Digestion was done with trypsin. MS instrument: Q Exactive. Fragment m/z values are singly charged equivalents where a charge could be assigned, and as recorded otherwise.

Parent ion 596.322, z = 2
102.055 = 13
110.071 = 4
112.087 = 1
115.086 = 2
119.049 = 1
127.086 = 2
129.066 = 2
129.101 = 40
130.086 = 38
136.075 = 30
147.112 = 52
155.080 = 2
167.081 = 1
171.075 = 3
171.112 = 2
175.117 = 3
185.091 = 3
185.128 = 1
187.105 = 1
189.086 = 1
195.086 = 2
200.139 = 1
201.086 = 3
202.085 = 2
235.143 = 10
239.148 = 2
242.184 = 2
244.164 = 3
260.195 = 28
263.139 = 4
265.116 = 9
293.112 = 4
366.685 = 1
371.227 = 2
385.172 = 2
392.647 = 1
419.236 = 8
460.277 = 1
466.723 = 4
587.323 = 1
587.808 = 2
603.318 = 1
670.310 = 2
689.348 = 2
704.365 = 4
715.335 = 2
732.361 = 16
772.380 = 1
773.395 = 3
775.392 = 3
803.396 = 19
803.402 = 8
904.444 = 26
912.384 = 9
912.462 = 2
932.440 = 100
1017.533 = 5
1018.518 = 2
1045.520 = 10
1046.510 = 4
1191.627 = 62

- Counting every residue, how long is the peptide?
  Peptide length = 10 residues.

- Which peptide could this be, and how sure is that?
  YVRPSEAEIK, 99%

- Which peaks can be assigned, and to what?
  imm(E) (102.055) | imm(R-NH3) (112.087) | y1-H2O+ (129.101) | y1-NH3+ (130.086) | imm(Y) (136.075) | y1+ (147.112) | internal PS-H2O (167.081) | internal PS (185.091) | internal EA (201.086) | a2+ (235.143) | y2-H2O+ (242.184) | y2+ (260.195) | b2+ (263.139) | b6++ (366.685) | y3-H2O+ (371.227) | b3+ (419.236) | y4+ (460.277) | b8++ (466.723) | prec-NH3++ (587.808) | b5+ (603.318) | a6+ (704.365) | b6-NH3+ (715.335) | b6+ (732.361) | y7+ (773.395) | b7+ (803.402) | a8+ (904.444) | y8-NH3+ (912.462) | b8+ (932.440) | a9+ (1017.533) | b9+ (1045.520) | prec+ (1191.627)

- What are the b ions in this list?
  b2, b3, b5, b6, b7, b8 and b9.

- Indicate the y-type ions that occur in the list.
  y1, y2, y4 and y7.

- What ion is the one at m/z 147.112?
  mz=147.112; ion=y1+; description=the last residue (K), charge 1+

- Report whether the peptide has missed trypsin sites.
  None.